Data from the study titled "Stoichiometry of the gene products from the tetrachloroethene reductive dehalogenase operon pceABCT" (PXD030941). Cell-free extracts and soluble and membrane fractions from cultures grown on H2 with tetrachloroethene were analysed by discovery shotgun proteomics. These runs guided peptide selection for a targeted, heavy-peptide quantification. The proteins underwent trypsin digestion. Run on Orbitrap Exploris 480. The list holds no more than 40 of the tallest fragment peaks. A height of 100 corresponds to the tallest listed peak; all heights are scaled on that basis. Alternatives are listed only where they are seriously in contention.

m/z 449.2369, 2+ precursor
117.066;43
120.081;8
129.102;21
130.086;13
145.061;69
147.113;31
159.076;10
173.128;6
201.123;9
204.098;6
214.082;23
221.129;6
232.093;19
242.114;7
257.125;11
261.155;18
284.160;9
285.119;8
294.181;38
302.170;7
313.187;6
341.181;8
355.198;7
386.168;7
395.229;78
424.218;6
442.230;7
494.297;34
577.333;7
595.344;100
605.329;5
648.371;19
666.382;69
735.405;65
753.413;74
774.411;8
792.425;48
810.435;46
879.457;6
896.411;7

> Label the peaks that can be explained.
117.07: a2; 120.08: immonium F; 129.10: y1-H2O; 130.09: y1-NH3; 145.06: b2; 147.11: y1; 159.08: internal SA; 173.13: internal TV-CO; 201.12: internal TV; 204.10: a3; 214.08: b3-H2O; 232.09: b3; 284.16: internal TVT-H2O; 285.12: b4-H2O; 294.18: y2; 302.17: internal TVT; 386.17: b5-H2O; 395.23: y3; 494.30: y4; 577.33: y5-H2O; 595.34: y5; 648.37: y6-H2O; 666.38: y6; 735.41: y7-H2O; 753.41: y7; 792.43: y8-H2O; 810.44: y8

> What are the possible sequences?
{"SGSATVTFK": "99%"}

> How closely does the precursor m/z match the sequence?
Referenced to the computed m/z of 449.2374, the error is -1.2 ppm.

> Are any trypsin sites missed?
Zero.